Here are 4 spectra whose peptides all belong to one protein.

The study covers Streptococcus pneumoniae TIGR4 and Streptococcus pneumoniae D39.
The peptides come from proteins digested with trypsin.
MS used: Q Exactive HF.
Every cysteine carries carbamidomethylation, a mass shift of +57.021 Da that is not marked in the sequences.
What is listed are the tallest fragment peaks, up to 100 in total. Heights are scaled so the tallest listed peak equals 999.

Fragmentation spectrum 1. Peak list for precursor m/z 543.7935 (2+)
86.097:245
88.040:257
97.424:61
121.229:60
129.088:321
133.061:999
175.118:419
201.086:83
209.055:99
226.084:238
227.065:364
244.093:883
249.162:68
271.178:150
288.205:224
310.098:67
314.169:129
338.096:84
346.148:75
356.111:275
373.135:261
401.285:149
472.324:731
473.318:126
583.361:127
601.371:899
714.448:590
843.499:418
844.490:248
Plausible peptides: {"DQELEAIIR": "99%"}
Matched peaks: 86.10 (L/I immonium); 88.04 (a1); 175.12 (y1); 201.09 (internal EA); 226.08 (b2-H2O); 227.07 (b2-NH3); 244.09 (b2); 271.18 (y2-NH3); 288.21 (y2); 314.17 (internal LEA); 356.11 (b3-NH3); 373.14 (b3); 401.29 (y3); 472.32 (y4); 583.36 (y5-H2O); 601.37 (y5); 714.45 (y6); 843.50 (y7)

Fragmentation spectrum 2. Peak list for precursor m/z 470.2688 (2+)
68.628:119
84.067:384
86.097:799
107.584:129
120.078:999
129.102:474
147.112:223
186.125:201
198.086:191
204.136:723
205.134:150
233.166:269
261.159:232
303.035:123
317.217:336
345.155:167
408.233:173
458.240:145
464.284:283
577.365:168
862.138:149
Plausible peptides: {"QSFLFLGK": "99%"}
Matched peaks: 86.10 (L/I immonium); 120.08 (F immonium); 129.10 (y1-H2O); 147.11 (y1); 186.13 (y2-H2O); 198.09 (b2-H2O); 204.14 (y2); 261.16 (internal FL); 317.22 (y3); 345.16 (b3-H2O); 458.24 (b4-H2O); 464.28 (y4); 577.37 (y5)

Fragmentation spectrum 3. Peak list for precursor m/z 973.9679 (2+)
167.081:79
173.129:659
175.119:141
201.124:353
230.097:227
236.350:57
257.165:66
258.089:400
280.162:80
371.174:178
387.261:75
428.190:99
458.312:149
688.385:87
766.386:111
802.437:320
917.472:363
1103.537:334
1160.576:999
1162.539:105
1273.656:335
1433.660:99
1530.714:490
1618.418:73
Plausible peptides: {"SITDPCLGWDNTEALVR": "99%"}
Matched peaks: 173.13 (a2); 175.12 (y1); 201.12 (b2); 230.10 (internal PC-CO); 257.17 (y2-NH3); 258.09 (internal PC); 371.17 (internal PCL); 458.31 (y4); 802.44 (y7); 917.47 (y8); 1103.54 (y9); 1160.58 (y10); 1273.66 (y11); 1433.66 (y12); 1530.71 (y13)

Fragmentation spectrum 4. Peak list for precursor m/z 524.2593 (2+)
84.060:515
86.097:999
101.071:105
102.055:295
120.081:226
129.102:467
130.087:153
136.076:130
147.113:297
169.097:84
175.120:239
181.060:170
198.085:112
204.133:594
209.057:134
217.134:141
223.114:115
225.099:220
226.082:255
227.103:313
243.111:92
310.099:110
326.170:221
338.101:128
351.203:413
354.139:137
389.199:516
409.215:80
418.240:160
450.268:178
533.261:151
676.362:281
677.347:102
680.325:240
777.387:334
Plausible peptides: {"QNEPEVFGK": "99%"}
Matched peaks: 101.07 (a1); 102.06 (E immonium); 120.08 (F immonium); 129.10 (y1-H2O); 130.09 (y1-NH3); 147.11 (y1); 204.13 (y2); 225.10 (b2-H2O); 226.08 (b2-NH3); 243.11 (b2); 326.17 (internal PEV); 351.20 (y3); 354.14 (b3-H2O); 450.27 (y4); 676.36 (y6)

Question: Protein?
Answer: Phospho-2-dehydro-3-deoxyheptonate aldolase (SPD_1511, A0A0H2ZQ82, Streptococcus pneumoniae).

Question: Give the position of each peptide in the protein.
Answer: DQELEAIIR (33-41), QSFLFLGK (202-209), QNEPEVFGK (310-318), SITDPCLGWDNTEALVR (319-335).

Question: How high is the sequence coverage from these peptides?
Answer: Of the 343 residues in the protein, the peptides cover 43, or 13%.